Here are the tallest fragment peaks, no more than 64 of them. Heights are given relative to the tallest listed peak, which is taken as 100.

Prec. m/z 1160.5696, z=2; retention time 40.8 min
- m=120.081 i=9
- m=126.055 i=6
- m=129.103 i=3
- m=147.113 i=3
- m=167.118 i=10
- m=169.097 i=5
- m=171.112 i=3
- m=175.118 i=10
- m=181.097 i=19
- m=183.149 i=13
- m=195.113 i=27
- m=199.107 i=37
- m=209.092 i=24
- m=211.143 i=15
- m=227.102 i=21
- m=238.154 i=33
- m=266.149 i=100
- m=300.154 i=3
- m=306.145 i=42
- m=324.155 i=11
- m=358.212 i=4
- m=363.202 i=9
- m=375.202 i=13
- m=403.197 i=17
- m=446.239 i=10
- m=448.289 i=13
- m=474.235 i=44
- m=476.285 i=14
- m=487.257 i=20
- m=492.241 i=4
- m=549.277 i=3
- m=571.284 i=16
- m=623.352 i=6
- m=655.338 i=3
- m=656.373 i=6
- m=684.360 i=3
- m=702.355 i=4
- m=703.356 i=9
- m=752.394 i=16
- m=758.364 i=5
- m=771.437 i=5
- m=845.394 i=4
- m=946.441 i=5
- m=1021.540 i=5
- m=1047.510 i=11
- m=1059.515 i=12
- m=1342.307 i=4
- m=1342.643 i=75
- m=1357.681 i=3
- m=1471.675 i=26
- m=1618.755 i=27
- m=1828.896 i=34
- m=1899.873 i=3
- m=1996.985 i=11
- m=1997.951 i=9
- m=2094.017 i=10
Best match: EPPPAPLFEPGELTSWSFYR
Confidence: 0.99
Competing matches: nothing close
Modified residues: none; Molecular formula: C111H154N24O31; Monoisotopic mass: 2319.1212 Da; Precursor mass error: +1.5 ppm; Bonds covered: 11 of 19; From protein: Plasma membrane major intrinsic protein (PIP1, Q1PCE6); Stretches of unproven order: E1-P2, P4-A5, P6-L7, P10-E12, W16-Y19
Annotation:
- m=120.081 i=9 (F immonium)
- m=126.055 i=6 (none)
- m=129.103 i=3 (none)
- m=147.113 i=3 (none)
- m=167.118 i=10 (internal PP-CO)
- m=169.097 i=5 (internal PA)
- m=171.112 i=3 (none)
- m=175.118 i=10 (y(1))
- m=181.097 i=19 (none)
- m=183.149 i=13 (internal PL-CO)
- m=195.113 i=27 (internal PP)
- m=199.107 i=37 (a(2))
- m=209.092 i=24 (b(2)-H2O)
- m=211.143 i=15 (internal PL)
- m=227.102 i=21 (b(2))
- m=238.154 i=33 (none)
- m=266.149 i=100 (internal PPA)
- m=300.154 i=3 (internal GEL)
- m=306.145 i=42 (b(3)-H2O)
- m=324.155 i=11 (b(3))
- m=358.212 i=4 (internal PLF)
- m=363.202 i=9 (internal PPPA)
- m=375.202 i=13 (none)
- m=403.197 i=17 (b(4)-H2O)
- m=446.239 i=10 (none)
- m=448.289 i=13 (none)
- m=474.235 i=44 (b(5)-H2O)
- m=476.285 i=14 (internal PPAPL)
- m=487.257 i=20 (internal PLFE)
- m=492.241 i=4 (b(5))
- m=549.277 i=3 (none)
- m=571.284 i=16 (b(6)-H2O)
- m=623.352 i=6 (internal PPAPLF)
- m=655.338 i=3 (none)
- m=656.373 i=6 (none)
- m=684.360 i=3 (b(7)-H2O)
- m=702.355 i=4 (none)
- m=703.356 i=9 (none)
- m=752.394 i=16 (none)
- m=758.364 i=5 (y(5))
- m=771.437 i=5 (none)
- m=845.394 i=4 (y(6))
- m=946.441 i=5 (y(7))
- m=1021.540 i=5 (none)
- m=1047.510 i=11 (y(18)++)
- m=1059.515 i=12 (y(8))
- m=1342.307 i=4 (none)
- m=1342.643 i=75 (y(11))
- m=1357.681 i=3 (none)
- m=1471.675 i=26 (y(12))
- m=1618.755 i=27 (y(13))
- m=1828.896 i=34 (y(15))
- m=1899.873 i=3 (none)
- m=1996.985 i=11 (y(17))
- m=1997.951 i=9 (none)
- m=2094.017 i=10 (y(18))

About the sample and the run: Protease used: trypsin. Acquisition instrument: Q Exactive.